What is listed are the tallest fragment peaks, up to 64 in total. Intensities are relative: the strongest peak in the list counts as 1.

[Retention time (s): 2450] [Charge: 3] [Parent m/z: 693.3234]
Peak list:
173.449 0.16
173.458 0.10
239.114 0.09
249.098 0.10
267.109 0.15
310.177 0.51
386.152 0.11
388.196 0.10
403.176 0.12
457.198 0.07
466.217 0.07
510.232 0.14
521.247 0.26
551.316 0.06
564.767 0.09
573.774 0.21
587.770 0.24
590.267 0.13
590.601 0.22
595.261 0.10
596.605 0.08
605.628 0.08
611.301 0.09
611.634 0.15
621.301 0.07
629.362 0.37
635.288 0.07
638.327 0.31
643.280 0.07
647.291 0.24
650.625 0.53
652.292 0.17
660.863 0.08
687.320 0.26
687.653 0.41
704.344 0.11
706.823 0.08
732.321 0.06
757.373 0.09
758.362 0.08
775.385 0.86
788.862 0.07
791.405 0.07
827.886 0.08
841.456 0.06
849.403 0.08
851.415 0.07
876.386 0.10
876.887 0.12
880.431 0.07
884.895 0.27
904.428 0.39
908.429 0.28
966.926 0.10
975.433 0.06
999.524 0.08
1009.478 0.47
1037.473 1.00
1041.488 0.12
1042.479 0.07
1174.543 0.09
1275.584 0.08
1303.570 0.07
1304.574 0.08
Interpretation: MDRVTTFGEHEHGRDYK [99%]
Monoisotopic mass: 2076.9436 Da
Mass error: +2.3 ppm
Matched intensity: 70%
Cleavages seen: 11 of 16
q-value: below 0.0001
From protein: Outer membrane protein transport protein, Ompp1/FadL/TodX family (HMPREF0397_0080, D5RA45)
Position in protein: 363-379
Protein's organism: Fusobacterium nucleatum
What each peak is:
239.114 int EH-CO
249.098 int EH-H2O
267.109 int EH
310.177 y2
386.152 b3-NH3
388.196 y6++
403.176 b3
466.217 int HGRD
510.232 b9-H2O++
521.247 y8++
587.770 b10++
611.301 y15+++
611.634 y15+++ isotope
621.301 y5-NH3
638.327 y5
643.280 b11-H2O++
652.292 b11++
687.320 prec-H2O+++
687.653 prec-NH3+++
704.344 b6
757.373 y6-H2O
758.362 y6-NH3
775.385 y6
788.862 y13++
851.415 b7
876.386 b15-NH3++
876.887 b15-NH3++ isotope
880.431 a8
884.895 b15++
904.428 y7
908.429 b8
1009.478 a9
1037.473 b9
1041.488 y8
1174.543 b10
1275.584 a11
1303.570 b11
1304.574 b11 isotope

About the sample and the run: Organism: Fusobacterium nucleatum subsp. nucleatum ATCC 23726. Experimental condition: strain: ATCC 23726; material: cells; genome: NZ_CP028109.1. Digestion: trypsin. Spectra from Orbitrap Fusion, fragmentation method HCD.